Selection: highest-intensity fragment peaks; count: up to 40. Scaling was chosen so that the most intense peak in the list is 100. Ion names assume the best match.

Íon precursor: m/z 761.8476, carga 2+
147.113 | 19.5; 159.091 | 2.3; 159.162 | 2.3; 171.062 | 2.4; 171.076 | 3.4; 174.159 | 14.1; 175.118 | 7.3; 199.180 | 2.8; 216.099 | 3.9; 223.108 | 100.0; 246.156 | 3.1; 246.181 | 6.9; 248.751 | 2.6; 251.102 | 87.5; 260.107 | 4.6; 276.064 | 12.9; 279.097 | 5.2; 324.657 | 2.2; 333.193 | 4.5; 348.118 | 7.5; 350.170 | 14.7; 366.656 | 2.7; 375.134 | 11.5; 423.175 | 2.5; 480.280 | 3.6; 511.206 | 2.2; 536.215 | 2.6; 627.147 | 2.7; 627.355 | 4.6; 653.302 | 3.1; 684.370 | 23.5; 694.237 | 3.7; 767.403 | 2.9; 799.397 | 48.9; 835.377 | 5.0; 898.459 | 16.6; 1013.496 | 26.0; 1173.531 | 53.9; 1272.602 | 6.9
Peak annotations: y1 147.113, a2 223.108, y2 246.181, b2 251.102, int(VC(+57.02)) 260.107, int(C(+57.02)D) 276.064, b3 350.170, int(VC(+57.02)D) 375.134, y4 480.280, y5 627.355, y6 684.370, y7 799.397, y8 898.459, y9 1013.496, y10 1173.531, y11 1272.602
Peptide call: SYVC(+57.02)DVN(+0.98)GFSFVK 99%
Intensity explained: 83%; Backbone bonds with an ion: 10 of 12; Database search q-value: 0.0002; Residues whose order the peaks leave open: S1-Y2, S10-F11

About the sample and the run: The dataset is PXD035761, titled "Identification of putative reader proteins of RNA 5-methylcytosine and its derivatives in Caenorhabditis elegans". The sample originates from Caenorhabditis elegans. Experimental condition: material: whole worm lysate, RNA bait pulldown; time: gravid adult; medium: NGM plates with E. coli HB101. Cleavage enzyme: trypsin. The instrument in this experiment was Q Exactive. Processing: isotope clusters collapsed and converted to charge 1; other peaks left as measured.